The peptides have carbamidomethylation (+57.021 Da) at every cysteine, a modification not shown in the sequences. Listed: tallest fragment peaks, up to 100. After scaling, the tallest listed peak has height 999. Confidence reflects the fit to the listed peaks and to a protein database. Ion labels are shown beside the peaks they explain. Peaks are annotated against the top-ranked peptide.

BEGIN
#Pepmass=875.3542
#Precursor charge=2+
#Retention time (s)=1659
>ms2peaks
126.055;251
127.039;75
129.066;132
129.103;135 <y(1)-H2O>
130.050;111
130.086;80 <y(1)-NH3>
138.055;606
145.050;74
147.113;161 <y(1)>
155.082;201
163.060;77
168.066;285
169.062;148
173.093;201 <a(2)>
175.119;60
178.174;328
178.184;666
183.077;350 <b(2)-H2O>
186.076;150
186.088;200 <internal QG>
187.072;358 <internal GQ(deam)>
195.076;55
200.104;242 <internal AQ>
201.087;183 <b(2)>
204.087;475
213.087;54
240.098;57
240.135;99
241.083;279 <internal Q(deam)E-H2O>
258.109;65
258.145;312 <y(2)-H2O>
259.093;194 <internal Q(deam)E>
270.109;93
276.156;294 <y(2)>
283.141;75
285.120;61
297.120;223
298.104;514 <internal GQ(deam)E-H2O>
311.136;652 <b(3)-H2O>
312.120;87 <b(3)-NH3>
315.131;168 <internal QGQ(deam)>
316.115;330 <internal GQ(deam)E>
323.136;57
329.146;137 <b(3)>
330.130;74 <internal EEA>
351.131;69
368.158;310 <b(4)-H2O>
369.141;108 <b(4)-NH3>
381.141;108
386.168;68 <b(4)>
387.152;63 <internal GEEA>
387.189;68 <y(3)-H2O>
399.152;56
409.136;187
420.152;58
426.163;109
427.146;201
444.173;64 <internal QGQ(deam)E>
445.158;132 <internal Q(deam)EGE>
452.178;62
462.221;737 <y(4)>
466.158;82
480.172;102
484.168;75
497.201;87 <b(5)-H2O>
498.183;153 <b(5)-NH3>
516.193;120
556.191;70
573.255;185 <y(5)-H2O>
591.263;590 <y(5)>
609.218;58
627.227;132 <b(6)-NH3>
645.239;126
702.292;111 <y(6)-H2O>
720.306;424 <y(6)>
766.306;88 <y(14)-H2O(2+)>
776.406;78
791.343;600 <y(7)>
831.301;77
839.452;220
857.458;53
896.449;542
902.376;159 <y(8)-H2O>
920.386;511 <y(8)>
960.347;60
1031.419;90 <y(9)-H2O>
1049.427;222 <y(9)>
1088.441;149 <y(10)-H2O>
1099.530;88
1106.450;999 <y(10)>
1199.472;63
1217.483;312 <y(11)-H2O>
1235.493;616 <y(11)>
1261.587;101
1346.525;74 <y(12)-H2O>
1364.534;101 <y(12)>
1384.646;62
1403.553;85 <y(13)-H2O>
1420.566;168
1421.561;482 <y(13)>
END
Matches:
  EAQGQ(deam)EGEEAEEGEEK (0.99)
Molecular formula: C68H104N18O36; Theoretical neutral mass: 1748.6861 Da; Precursor mass error: +4.4 ppm; Backbone bonds with an ion: 13 of 15; Protein: Neurofilament heavy polypeptide (Nefh, P19246); Residues: 475-490; Residues the ladder does not order: E1-A2, G13-E14

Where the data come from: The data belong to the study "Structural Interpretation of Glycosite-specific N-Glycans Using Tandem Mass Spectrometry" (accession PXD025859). The study develops StrucGP, an algorithm for interpreting site-specific N-glycan structures on intact glycopeptides from tandem mass spectra. Intact glycopeptides from mouse brain, Drosophila cells and a mixture of four standard glycoproteins were analysed, using different combinations of desalting and enrichment columns and exoglycosidase digestions (sialidase, fucosidase, hexosaminidase, galactosidase) to validate the structure assignments. Sample conditions: organism: Mus musculus; material: brain; treatment: fucosidase. Protease for the digest: trypsin. Spectra were recorded on Orbitrap Fusion Lumos using HCD fragmentation.